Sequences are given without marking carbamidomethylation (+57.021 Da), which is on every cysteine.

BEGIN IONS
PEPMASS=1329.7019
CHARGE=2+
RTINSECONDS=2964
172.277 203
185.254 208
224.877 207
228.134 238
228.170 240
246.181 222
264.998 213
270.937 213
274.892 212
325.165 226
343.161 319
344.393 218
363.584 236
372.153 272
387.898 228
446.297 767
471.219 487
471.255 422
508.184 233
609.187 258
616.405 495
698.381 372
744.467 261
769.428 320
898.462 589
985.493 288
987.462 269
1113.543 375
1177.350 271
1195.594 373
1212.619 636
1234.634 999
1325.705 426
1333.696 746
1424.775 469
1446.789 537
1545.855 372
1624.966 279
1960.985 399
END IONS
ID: KVQDQVAESQVIVEETMQGISIVK (confidence 99%)
PTMs: none; Theoretical neutral mass: 2657.3946 Da; Mass error: -2.0 ppm; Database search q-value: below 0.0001; Source protein: ABC transporter related (Fjoh_2815, A5FG40); Residues: 203-226; Taxon: Flavobacterium johnsoniae; Measured neutral mass: 2657.389 Da
Explained peaks: {"246.181": "y2+", "446.297": "y4+", "616.405": "y6+", "744.467": "y7+", "1234.634": "y11+", "1333.696": "y12+", "1446.789": "y13+", "1545.855": "y14+", "228.170": "b2+", "471.255": "b4+", "698.381": "b6+", "898.462": "b8+", "985.493": "b9+", "1113.543": "b10+", "1212.619": "b11+", "1325.705": "b12+", "1424.775": "b13+", "1195.594": "b11-NH3+", "228.134": "internal-VQ", "343.161": "internal-VQD", "372.153": "internal-QDQ", "471.219": "internal-VQDQ"}

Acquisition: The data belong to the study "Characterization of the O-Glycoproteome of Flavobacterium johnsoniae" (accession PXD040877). The sample was sourced from Flavobacterium johnsoniae UW101. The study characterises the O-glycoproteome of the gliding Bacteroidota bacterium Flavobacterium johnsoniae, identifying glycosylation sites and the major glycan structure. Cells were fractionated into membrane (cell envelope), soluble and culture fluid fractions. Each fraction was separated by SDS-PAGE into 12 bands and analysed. Recorded for this sample: strain: UW101; extract: SDS-PAGE gel bands, trypsin digest. The proteins were cleaved with trypsin. Acquisition was done on Orbitrap Fusion Lumos.